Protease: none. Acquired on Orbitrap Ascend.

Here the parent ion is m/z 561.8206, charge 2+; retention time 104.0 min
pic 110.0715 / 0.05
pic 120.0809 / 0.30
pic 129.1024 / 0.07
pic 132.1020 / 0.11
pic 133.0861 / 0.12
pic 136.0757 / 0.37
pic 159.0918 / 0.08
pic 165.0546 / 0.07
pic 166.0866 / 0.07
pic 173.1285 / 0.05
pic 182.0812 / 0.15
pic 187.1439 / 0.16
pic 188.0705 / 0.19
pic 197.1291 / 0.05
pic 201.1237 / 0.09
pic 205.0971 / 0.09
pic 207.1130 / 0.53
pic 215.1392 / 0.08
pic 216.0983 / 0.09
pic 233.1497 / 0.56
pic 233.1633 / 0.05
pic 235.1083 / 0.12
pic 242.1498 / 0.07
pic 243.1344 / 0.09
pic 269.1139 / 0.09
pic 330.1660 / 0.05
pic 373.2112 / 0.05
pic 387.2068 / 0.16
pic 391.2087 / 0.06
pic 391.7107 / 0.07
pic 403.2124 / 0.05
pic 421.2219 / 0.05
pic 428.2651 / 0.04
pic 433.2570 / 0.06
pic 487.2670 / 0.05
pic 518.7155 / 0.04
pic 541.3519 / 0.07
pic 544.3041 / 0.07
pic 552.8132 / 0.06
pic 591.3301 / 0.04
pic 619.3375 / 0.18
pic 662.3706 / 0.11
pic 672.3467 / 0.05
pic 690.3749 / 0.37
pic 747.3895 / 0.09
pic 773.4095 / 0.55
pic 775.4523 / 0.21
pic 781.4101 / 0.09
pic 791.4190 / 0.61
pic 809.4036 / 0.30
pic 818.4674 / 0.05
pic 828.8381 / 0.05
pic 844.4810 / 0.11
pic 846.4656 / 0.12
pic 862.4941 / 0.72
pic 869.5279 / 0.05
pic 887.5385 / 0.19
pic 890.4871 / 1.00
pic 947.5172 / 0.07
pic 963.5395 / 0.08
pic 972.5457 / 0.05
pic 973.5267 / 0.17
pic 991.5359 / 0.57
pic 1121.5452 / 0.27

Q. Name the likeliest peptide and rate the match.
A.
* RYLWATVTI	99%

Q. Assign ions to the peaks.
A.
- 132.1020: y_1
- 136.0757: imm(Y)
- 159.0918: imm(W)
- 173.1285: internal-TV-CO
- 201.1237: internal-TV
- 215.1392: y_2-H2O
- 233.1497: y_2
- 373.2112: internal-ATVT
- 387.2068: b_6-H2O²⁺
- 433.2570: b_3
- 487.2670: b_8-H2O²⁺
- 552.8132: parent-H2O²⁺
- 619.3375: b_4
- 690.3749: b_5
- 773.4095: b_6-H2O
- 791.4190: b_6
- 862.4941: a_7
- 890.4871: b_7
- 963.5395: a_8
- 973.5267: b_8-H2O
- 991.5359: b_8

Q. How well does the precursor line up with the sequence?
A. Theory gives m/z 561.8189; the error is then +3.0 ppm.